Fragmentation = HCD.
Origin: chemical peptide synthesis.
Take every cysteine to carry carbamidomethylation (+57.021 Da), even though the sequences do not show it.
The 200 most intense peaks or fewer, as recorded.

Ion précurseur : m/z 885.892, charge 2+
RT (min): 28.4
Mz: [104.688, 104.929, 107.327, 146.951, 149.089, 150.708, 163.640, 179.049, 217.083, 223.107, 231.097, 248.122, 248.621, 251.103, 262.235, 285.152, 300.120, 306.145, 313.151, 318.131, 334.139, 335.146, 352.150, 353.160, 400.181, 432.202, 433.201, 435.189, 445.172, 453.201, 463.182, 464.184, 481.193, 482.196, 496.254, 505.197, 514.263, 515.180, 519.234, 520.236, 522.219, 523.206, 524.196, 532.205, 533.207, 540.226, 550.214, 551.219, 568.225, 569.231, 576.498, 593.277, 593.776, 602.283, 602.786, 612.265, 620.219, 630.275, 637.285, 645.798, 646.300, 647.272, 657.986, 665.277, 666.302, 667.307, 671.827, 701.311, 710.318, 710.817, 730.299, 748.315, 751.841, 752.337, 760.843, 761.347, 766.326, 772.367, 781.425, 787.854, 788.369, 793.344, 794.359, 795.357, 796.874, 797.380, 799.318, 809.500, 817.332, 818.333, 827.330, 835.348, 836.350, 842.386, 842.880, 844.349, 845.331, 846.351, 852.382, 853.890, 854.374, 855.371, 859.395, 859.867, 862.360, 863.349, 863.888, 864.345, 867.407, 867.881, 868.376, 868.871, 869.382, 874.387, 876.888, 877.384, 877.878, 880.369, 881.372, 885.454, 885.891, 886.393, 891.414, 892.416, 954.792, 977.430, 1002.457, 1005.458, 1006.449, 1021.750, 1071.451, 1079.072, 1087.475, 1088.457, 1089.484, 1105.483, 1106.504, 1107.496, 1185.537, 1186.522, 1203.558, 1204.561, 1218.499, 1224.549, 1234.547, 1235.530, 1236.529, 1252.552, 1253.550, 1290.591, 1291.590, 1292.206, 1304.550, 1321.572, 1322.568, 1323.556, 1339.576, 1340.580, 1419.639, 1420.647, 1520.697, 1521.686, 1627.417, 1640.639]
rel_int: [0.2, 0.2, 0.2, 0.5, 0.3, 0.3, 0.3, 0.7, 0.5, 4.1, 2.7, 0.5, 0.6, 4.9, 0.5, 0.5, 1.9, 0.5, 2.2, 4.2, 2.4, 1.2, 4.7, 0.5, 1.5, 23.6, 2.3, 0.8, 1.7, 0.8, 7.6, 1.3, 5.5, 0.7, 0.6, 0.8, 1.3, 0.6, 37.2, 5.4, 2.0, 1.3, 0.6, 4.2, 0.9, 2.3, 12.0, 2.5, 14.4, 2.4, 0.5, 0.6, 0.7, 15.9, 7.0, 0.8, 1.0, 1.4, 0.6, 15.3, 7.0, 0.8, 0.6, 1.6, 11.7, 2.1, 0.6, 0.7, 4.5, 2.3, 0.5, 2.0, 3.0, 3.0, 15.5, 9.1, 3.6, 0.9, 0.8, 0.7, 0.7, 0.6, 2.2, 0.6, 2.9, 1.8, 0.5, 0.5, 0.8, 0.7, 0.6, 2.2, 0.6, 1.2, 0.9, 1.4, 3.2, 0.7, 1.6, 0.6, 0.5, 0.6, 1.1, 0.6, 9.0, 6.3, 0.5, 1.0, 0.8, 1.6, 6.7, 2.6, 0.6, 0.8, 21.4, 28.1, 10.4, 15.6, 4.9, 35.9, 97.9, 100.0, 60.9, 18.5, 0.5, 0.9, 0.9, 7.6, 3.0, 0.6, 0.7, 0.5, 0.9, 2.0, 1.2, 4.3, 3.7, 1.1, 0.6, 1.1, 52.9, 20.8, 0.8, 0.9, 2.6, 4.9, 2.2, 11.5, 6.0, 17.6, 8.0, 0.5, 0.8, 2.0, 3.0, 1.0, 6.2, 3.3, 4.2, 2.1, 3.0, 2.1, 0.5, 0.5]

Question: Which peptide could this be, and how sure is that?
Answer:
#1 SYTESPTNPQFSPRC, probability 99%

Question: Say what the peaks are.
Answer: 179.049 = y1+, 217.083 = internal ES, 223.107 = a2+, 231.097 = internal TE, 251.103 = b2+, 300.120 = internal TES-H2O, 313.151 = internal PTN, 318.131 = internal TES, 334.139 = b3-H2O+, 335.146 = y2+, 352.150 = b3+, 400.181 = internal SPTN, 432.202 = y3+, 433.201 = y3+ isotope, 453.201 = a4+, 463.182 = b4-H2O+, 464.184 = b4-H2O+ isotope, 481.193 = b4+, 482.196 = b4+ isotope, 519.234 = y4+, 520.236 = y4+ isotope, 540.226 = a5+, 550.214 = b5-H2O+, 551.219 = b5-H2O+ isotope, 568.225 = b5+, 569.231 = b5+ isotope, 593.277 = y10-H2O++, 593.776 = y10-H2O++ isotope, 602.283 = y10++, 602.786 = y10++ isotope, 637.285 = y11-NH3++, 645.798 = y11++, 646.300 = y11++ isotope, 647.272 = b6-H2O+, 665.277 = b6+, 666.302 = y5+, 667.307 = y5+ isotope, 701.311 = y12-H2O++, 710.318 = y12++, 710.817 = y12++ isotope, 748.315 = b7-H2O+, 751.841 = y13-H2O++, 752.337 = y13-H2O++ isotope, 760.843 = y13++, 761.347 = y13++ isotope, 766.326 = b7+, 794.359 = y6+, 795.357 = y6+ isotope, 796.874 = b14++, 797.380 = b14++ isotope, 862.360 = b8-H2O+, 863.349 = b8-NH3+, 864.345 = b8-NH3+ isotope, 874.387 = y7-NH3+, 876.888 = p-H2O++, 877.384 = p-NH3++, 877.878 = p-NH3++ isotope, 880.369 = b8+, 881.372 = b8+ isotope, 885.891 = p++, 886.393 = p++ isotope, 891.414 = y7+, 892.416 = y7+ isotope, 977.430 = b9+, 1005.458 = y8+, 1087.475 = b10-H2O+, 1088.457 = b10-NH3+, 1089.484 = y9-NH3+, 1105.483 = b10+, 1106.504 = y9+, 1185.537 = y10-H2O+, 1186.522 = y10-NH3+, 1203.558 = y10+, 1204.561 = y10+ isotope, 1224.549 = a11+, 1234.547 = b11-H2O+, 1235.530 = b11-NH3+, 1236.529 = b11-NH3+ isotope, 1252.552 = b11+, 1253.550 = b11+ isotope, 1290.591 = y11+, 1291.590 = y11+ isotope, 1321.572 = b12-H2O+, 1322.568 = b12-H2O+ isotope, 1339.576 = b12+, 1340.580 = b12+ isotope, 1419.639 = y12+, 1420.647 = y12+ isotope

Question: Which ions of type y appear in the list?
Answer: y1, y2, y3, y4, y5, y6, y7, y8, y9, y10, y11, y12 and y13.

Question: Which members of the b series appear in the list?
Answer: b2, b3, b4, b5, b6, b7, b8, b9, b10, b11, b12 and b14.